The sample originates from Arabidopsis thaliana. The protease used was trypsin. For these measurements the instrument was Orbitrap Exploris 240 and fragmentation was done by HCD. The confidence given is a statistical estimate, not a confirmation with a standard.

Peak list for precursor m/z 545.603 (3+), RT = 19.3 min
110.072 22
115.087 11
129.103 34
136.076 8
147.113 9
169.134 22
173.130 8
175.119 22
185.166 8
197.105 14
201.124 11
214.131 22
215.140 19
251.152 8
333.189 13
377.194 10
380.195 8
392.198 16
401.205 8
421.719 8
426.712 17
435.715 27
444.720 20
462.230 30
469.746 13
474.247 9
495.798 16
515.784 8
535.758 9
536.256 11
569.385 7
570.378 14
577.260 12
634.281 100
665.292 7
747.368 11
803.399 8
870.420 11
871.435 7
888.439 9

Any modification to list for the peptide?
Modifications to report: none.

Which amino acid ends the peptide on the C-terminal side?
R, that is, arginine.

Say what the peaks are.
634.281 [y6+], 462.230 [y4+], 435.715 [b8-H2O++], 110.072 [imm(H)], 175.119 [y1+], 444.720 [b8++], 215.140 [a2+], 392.198 [b7-H2O++], 333.189 [y3+], 577.260 [y5+], 201.124 [internal SI], 747.368 [y7+], 870.420 [b8-H2O+], 888.439 [b8+], 251.152 [internal LH], 401.205 [b7++], 173.130 [internal SI-CO], 380.195 [b3+]

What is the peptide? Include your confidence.
  ELHLHGNSIGDEGTR (almost certain, 99%)

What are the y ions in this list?
y1, y3, y4, y5, y6 and y7.

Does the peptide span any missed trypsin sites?
It has none.

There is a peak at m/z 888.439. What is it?
Identity of m/z 888.439: b8+ - the first 8 residues (ELHLHGNS), charge 1+.